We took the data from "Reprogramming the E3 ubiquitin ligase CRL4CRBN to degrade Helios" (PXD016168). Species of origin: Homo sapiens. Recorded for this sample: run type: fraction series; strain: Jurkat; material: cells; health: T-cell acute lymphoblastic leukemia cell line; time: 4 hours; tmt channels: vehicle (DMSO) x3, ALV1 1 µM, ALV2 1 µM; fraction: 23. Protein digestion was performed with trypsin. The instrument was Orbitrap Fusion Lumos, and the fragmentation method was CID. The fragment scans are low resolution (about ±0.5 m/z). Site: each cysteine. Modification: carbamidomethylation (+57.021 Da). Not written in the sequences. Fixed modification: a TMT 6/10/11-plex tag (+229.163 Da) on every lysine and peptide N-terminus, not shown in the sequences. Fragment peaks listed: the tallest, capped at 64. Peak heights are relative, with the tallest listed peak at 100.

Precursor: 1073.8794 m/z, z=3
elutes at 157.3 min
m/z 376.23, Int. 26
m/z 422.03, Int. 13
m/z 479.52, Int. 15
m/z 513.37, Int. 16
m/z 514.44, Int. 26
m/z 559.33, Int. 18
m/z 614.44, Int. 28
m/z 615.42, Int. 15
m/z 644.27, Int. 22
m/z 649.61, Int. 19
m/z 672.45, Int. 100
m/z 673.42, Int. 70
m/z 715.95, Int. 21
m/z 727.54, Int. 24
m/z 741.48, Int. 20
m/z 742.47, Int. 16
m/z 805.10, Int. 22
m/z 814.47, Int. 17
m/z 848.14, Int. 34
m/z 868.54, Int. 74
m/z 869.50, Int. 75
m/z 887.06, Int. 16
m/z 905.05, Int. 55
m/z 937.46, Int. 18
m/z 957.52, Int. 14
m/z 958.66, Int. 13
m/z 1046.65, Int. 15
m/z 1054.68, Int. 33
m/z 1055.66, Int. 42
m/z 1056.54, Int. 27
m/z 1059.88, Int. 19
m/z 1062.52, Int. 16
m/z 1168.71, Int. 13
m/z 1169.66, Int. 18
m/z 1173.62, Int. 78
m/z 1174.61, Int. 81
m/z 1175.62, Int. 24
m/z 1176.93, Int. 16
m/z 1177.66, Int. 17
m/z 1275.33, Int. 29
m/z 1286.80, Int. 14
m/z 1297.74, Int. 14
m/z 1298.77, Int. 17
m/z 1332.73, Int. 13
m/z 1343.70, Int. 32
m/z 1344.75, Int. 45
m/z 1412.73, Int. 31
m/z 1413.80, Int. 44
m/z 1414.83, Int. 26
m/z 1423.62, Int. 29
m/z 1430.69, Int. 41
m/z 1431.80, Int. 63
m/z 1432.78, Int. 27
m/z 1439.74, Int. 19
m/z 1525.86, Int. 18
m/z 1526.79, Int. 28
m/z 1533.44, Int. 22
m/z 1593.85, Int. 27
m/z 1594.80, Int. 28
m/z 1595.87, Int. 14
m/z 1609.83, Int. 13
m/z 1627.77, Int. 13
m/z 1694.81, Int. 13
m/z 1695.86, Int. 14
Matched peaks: y1 at 376.23 | y5²⁺ at 422.03 | y6²⁺ at 479.52 | y2 at 513.37 | y3 at 614.44 | y3 M+1 at 615.42 | b4 at 672.45 | y11²⁺ at 715.95 | y4 at 727.54 | a5 at 741.48 | b12-H2O²⁺ at 805.10 | y13²⁺ at 848.14 | b6 at 868.54 | y6 at 957.52 | b7 at 1054.68 | b8 at 1168.71 | y8 at 1173.62 | y18²⁺ at 1176.93 | y9 at 1286.80 | b9 at 1297.74 | y10 at 1343.70 | b10 at 1412.73 | b23-H2O²⁺ or y11-NH3 at 1413.80 | y11 at 1430.69 | b11 at 1525.86 | y12 at 1593.85 | y12 M+1 at 1594.80 | b12-NH3 at 1609.83 | y13 at 1694.81 | y13 M+1 at 1695.86
Putative peptide: NTLNPVWNEDLTYSGITDDDITHK, secure
PTMs: only the fixed ones
Share of listed intensity explained: 47%
Bond coverage: 18 of 23
From protein: Double C2-like domain-containing protein alpha (DOC2A, Q14183)
Location: 150-173
Protein's organism: Homo sapiens
Precursor neutral mass: 3218.616 Da
Order not fixed by the main ion series: N1-N4, P5-V6, T17-D18